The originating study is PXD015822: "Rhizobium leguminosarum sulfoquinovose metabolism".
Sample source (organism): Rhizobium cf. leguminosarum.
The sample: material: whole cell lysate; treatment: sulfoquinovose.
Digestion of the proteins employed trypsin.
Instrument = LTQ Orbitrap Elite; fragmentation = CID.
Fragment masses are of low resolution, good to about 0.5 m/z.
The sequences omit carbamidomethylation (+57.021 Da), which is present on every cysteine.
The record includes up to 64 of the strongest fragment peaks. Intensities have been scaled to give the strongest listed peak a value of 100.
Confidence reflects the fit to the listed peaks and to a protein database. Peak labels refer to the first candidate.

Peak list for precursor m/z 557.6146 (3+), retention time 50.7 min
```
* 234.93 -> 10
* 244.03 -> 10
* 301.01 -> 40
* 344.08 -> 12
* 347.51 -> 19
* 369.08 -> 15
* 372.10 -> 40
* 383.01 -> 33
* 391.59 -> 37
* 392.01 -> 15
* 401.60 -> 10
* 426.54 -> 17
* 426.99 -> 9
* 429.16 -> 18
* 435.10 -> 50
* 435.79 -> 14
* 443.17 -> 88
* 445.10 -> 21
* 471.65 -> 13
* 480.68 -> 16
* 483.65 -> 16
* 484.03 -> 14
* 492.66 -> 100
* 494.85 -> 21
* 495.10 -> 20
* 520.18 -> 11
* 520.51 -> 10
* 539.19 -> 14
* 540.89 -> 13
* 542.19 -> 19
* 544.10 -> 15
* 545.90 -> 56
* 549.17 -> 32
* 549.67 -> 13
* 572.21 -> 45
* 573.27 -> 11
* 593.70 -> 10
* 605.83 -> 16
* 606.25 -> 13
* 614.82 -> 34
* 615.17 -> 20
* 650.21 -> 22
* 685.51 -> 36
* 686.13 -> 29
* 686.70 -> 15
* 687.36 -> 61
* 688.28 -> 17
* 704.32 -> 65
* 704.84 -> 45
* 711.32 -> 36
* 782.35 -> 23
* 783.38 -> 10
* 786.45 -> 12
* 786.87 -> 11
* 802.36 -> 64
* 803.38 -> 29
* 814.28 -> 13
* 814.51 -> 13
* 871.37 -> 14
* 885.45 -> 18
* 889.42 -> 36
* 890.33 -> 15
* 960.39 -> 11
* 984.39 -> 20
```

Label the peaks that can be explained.
244.03 [y2 +PK], 301.01 [y3 +G], 372.10 [y4 +A], 443.17 [y5 +A], 687.36 [y7 +MI], 802.36 [y8 +D], 401.60 [y8²⁺], 889.42 [y9 +S], 445.10 [y9²⁺], 960.39 [y10 +A], 480.68 [y10²⁺], 711.32 [b7], 782.35 [b8 +A], 391.59 [b8²⁺], 435.10 [b9²⁺ +S], 984.39 [b10 +D], 492.66 [b10²⁺], 614.82 [b12²⁺ +MI], 650.21 [b13²⁺ +A], 686.13 [b14²⁺ +A], 483.65 [b10-H2O²⁺], 549.17 [b11-H2O²⁺], 605.83 [b12-H2O²⁺], 688.28 [y7 isotope], 783.38 [b8 isotope], 803.38 [y8 isotope], 890.33 [y9 isotope]

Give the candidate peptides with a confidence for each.
GIHAFGQASDMIAAGPK - 0.99

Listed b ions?
b7, b8, b9, b10, b12, b13 and b14.

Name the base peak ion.
m/z 492.66 corresponds to b10²⁺, i.e. the first 10 residues (GIHAFGQASD), charge 2+.